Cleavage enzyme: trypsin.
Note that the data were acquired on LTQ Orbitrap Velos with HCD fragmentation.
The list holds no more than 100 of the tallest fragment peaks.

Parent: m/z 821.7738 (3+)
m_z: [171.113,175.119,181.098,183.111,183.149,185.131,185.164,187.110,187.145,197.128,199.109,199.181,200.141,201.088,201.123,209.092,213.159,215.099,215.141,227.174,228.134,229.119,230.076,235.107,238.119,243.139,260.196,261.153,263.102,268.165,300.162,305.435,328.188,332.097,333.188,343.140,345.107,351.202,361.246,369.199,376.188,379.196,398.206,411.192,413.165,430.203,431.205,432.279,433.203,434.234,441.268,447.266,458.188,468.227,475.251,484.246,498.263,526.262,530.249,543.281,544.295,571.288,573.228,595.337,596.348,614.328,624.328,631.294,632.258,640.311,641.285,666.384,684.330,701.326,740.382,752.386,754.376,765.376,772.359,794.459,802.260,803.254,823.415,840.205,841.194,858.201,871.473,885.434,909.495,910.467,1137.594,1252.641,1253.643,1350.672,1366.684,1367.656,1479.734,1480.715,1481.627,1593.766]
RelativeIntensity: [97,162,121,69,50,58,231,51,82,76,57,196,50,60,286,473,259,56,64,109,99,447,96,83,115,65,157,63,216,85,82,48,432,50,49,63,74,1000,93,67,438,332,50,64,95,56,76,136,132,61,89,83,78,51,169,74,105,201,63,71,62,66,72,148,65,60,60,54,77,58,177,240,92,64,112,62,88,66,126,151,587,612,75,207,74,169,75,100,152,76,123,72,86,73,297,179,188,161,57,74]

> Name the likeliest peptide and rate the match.
EPGLFDLVIINDDLDKAYATLK [99%]

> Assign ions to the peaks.
260.196 y2 +LK | 361.246 y3 +T | 432.279 y4 +A | 595.337 y5 +Y | 666.384 y6 +A | 909.495 y8 +DK | 1137.594 y10 +DL | 1252.641 y11 +D | 1366.684 y12 +N | 740.382 y13^2+ +I | 871.473 b8 | 209.092 b2-18 | 379.196 b4-18 | 526.262 b5-18 | 641.285 b6-18 | 754.376 b7-18 | 199.109 a2 | 268.165 int. PGL | 328.188 int. DLV | 376.188 int. LFD | 441.268 int. DLVI | 458.188 int. INDD | 475.251 int. FDLV | 1253.643 y11 13C

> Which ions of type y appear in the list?
y2, y3, y4, y5, y6, y8, y10, y11, y12 and y13.

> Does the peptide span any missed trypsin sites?
Missed cleavages: 1; C-terminal to K16.

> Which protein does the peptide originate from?
Guanylate kinase (Guk1, Q64520), residues 161 to 182.

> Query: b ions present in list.
b8.